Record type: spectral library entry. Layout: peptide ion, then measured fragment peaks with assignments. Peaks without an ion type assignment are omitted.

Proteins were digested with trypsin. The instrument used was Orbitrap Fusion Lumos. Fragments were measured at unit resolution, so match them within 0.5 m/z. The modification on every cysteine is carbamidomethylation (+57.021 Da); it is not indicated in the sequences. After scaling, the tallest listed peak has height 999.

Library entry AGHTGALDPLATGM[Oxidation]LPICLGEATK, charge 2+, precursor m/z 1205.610
```text
mz=110.13 int=383 imm H
mz=129.15 int=220 b(2) or y(1)-H2O
mz=147.17 int=175 y(1)
mz=248.20 int=292 y(2)
mz=266.16 int=369 b(3)
mz=367.35 int=393 b(4)
mz=467.19 int=178 a(6)
mz=477.25 int=297 b(6)-H2O
mz=495.23 int=479 b(6)
mz=505.32 int=256 y(5)
mz=608.35 int=346 b(7)
mz=618.33 int=362 y(6)
mz=723.36 int=999 b(8)
mz=724.33 int=272 b(8) 13C
mz=778.41 int=253 y(7)
mz=873.48 int=443 y(8)-H2O
mz=988.56 int=634 y(9)
mz=1101.57 int=162 y(10)
```
Chance of being right: 0.99

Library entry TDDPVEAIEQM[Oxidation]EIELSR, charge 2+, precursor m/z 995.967
```text
mz=175.13 int=626 y(1)
mz=217.20 int=321 b(2)
mz=262.18 int=680 y(2)
mz=314.16 int=303 b(3)-H2O
mz=332.14 int=988 b(3)
mz=375.32 int=743 y(3)
mz=411.16 int=202 b(4)-H2O
mz=429.15 int=787 b(4)
mz=500.31 int=233 a(5)
mz=504.26 int=999 y(4)
mz=510.30 int=456 b(5)-H2O
mz=528.29 int=436 b(5)
mz=529.26 int=188 b(5) 13C
mz=617.27 int=260 y(5)
mz=657.24 int=378 b(6)
mz=728.34 int=560 b(7)
mz=746.44 int=224 y(6)
mz=830.59 int=588 y(14) 2+
mz=1021.55 int=251 y(8)
mz=1150.45 int=554 y(9)
mz=1151.50 int=460 y(9) 13C
mz=1263.64 int=212 y(10)
```
Chance of being right: 0.99

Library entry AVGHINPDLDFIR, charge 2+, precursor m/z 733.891
```text
mz=110.12 int=834 imm H
mz=120.09 int=181 imm F
mz=143.22 int=204 a(2)
mz=157.17 int=541 y(1)-H2O
mz=171.14 int=153 b(2)
mz=175.10 int=587 y(1)
mz=271.21 int=134 y(2)-NH3
mz=337.25 int=675 a(4)
mz=365.25 int=999 b(4)
mz=366.26 int=354 b(4) 13C
mz=435.28 int=505 y(3)
mz=460.24 int=178 b(5)-H2O
mz=478.28 int=376 b(5)
mz=592.34 int=164 b(6)
mz=663.39 int=396 y(5)
mz=875.47 int=646 y(7)
mz=989.52 int=640 y(8)
mz=1102.59 int=237 y(9)
```
Chance of being right: 0.99

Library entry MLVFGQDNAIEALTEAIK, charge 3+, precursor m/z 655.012
```text
mz=147.15 int=131 y(1)
mz=217.20 int=436 a(2)
mz=227.19 int=195 b(2)-H2O
mz=242.20 int=51 y(2)-H2O
mz=243.16 int=118 y(2)-NH3
mz=245.14 int=442 b(2)
mz=260.20 int=84 y(2)
mz=331.33 int=106 y(3)
mz=344.22 int=260 b(3)
mz=460.35 int=136 y(4)
mz=488.80 int=137 b(9) 2+
mz=491.28 int=89 b(4)
mz=544.32 int=44 y(5)-NH3
mz=561.34 int=344 y(5)
mz=562.31 int=80 y(5) 13C
mz=674.39 int=294 y(6)
mz=676.29 int=83 b(6)
mz=745.42 int=562 y(7)
mz=746.42 int=88 y(7) 13C
mz=791.37 int=81 b(7)
mz=856.42 int=121 y(8)-H2O
mz=874.49 int=999 y(8)
mz=875.44 int=138 y(8) 13C
mz=905.40 int=120 b(8)
mz=976.43 int=351 b(9)
mz=977.45 int=56 b(9) 13C
mz=987.57 int=256 y(9)
mz=1058.55 int=61 y(10)
```
Chance of being right: 0.99

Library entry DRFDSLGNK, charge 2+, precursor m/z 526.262
```text
mz=129.16 int=999 y(1)-H2O
mz=147.19 int=377 y(1)
mz=244.22 int=126 a(2) or y(2)-NH3
mz=254.25 int=51 b(2)-H2O
mz=255.21 int=275 b(2)-NH3
mz=261.19 int=201 y(2)
mz=272.18 int=79 b(2)
mz=301.20 int=68 y(3)-NH3
mz=318.27 int=153 y(3)
mz=419.24 int=54 b(3)
mz=468.74 int=375 y(8) 2+
mz=517.45 int=576 parent-H2O 2+
mz=518.30 int=144 y(5)
mz=534.24 int=360 b(4)
mz=621.34 int=306 b(5)
mz=706.41 int=204 a(6)
mz=734.43 int=297 b(6)
mz=780.48 int=83 y(7)
mz=791.40 int=518 b(7)
mz=877.44 int=95 a(8)
mz=905.43 int=321 b(8)
```
Chance of being right: 0.99